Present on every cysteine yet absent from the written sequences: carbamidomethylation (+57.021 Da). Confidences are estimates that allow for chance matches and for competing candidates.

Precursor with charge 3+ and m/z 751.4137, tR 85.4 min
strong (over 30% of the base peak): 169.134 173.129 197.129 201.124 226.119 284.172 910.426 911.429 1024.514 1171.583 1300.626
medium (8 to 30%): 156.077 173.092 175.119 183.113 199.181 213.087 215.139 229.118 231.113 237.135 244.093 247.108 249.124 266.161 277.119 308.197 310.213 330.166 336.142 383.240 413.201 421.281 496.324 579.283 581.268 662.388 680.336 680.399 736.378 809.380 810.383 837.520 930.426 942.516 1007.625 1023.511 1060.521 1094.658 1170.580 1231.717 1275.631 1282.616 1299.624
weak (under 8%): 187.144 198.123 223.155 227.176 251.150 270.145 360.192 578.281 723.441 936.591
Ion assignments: y2 = 284.172, y3 = 383.240, y4 = 496.324, y7 = 837.520, y8 = 936.591, y9 = 1007.625, y10 = 1094.658, y11 = 1231.717, y17^2 = 942.516, b2 = 173.092, b3 = 270.145, y2-H2O = 266.161
Top hit: TAPVYTTSSLHSAVVEIIVHK
Confidence: fairly high
Modified residues: none
Molecular formula: C102H166N26O31
Calculated monoisotopic mass: 2251.2212 Da
Bond coverage: 11 of 20
Measured neutral mass: 2251.219 Da
Termini: one end was not made by the enzyme

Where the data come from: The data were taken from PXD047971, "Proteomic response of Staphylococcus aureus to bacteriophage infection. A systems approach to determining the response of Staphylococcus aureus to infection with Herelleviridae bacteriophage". The sample was taken from Staphylococcus aureus. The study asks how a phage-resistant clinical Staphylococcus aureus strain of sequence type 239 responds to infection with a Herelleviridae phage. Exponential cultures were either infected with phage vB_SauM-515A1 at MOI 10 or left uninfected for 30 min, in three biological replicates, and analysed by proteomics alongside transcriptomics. Cleavage enzyme: trypsin. Analysis was carried out on Q Exactive HF.